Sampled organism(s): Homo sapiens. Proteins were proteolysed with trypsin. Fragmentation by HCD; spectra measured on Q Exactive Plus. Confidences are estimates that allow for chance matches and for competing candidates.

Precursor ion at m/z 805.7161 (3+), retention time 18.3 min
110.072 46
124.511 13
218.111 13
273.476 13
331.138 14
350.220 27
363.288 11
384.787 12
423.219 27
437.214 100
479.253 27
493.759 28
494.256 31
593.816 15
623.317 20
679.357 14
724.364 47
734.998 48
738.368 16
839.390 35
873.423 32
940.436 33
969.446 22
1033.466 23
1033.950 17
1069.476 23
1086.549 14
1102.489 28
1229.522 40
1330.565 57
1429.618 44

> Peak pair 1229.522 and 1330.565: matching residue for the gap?
Subtraction gives 101.043, which matches the residue mass of threonine (T) (101.048).

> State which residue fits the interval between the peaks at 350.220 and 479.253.
The two peaks differ by 129.033; this matches glutamate (E), residue mass 129.043.

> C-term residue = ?
Arginine, i.e. R.

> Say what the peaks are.
y5+ = 623.317, y6+ +T = 724.364, y7+ +N[Deamidated] = 839.390, y8+ +T = 940.436, y9+ +E = 1069.476, y10+ +C[Carbamidomethyl] = 1229.522, y11+ +T = 1330.565, y12+ +V = 1429.618, y18++ = 1033.466, y19+++ +H = 734.998, b3+ +VLH = 350.220, b4+ +E = 479.253, b8+ = 873.423, b8++ = 437.214, b9++ +I = 493.759, b11++ +VT = 593.816, immonium H = 110.072, b9++ isotope = 494.256

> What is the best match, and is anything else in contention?
VLHEAEGHIVTC[Carbamidomethyl]ETN[Deamidated]TGEVYR
Probability correct: 99%
Could also be: nothing close